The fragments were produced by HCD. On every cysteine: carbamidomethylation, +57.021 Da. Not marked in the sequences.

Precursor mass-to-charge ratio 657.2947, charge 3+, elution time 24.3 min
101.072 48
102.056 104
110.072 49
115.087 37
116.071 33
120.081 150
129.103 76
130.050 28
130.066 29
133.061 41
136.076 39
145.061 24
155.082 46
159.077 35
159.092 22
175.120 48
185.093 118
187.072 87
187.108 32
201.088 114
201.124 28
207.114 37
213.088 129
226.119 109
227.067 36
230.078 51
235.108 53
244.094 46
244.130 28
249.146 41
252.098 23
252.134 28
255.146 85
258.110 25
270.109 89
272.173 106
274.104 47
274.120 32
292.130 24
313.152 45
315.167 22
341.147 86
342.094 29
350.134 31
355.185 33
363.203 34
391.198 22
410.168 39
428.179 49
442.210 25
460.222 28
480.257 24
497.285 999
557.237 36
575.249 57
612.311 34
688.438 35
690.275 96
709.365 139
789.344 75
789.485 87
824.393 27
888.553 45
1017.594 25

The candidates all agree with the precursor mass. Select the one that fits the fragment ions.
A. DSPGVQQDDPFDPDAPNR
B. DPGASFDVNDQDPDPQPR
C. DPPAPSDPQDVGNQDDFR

Chosen: B (DPGASFDVNDQDPDPQPR).

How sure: 90%
Ion assignments:
| m/z | ion |
|---|---|
| 101.07 | Imm-Q |
| 120.08 | Imm-F |
| 155.08 | int(PG) |
| 159.08 | int(AS) |
| 175.12 | y1 |
| 185.09 | a2 |
| 207.11 | int(SF-CO) |
| 213.09 | b2 |
| 226.12 | int(PQ) |
| 230.08 | int(ND) |
| 235.11 | int(SF) |
| 244.09 | int(DQ) |
| 249.15 | y4^2 |
| 252.10 | b3-H2O |
| 255.15 | y2-NH3 |
| 270.11 | b3 |
| 272.17 | y2 |
| 313.15 | a4 |
| 341.15 | b4 |
| 350.13 | int(SFD) |
| 355.19 | y6^2 |
| 410.17 | b5-H2O |
| 428.18 | b5 |
| 460.22 | int(PGASF) |
| 480.26 | y4-NH3 |
| 497.29 | y4 |
| 557.24 | b6-H2O |
| 575.25 | b6 |
| 612.31 | y5 |
| 690.28 | b7 |
| 709.37 | y6 |
| 789.34 | b8 |
| 824.39 | y7 |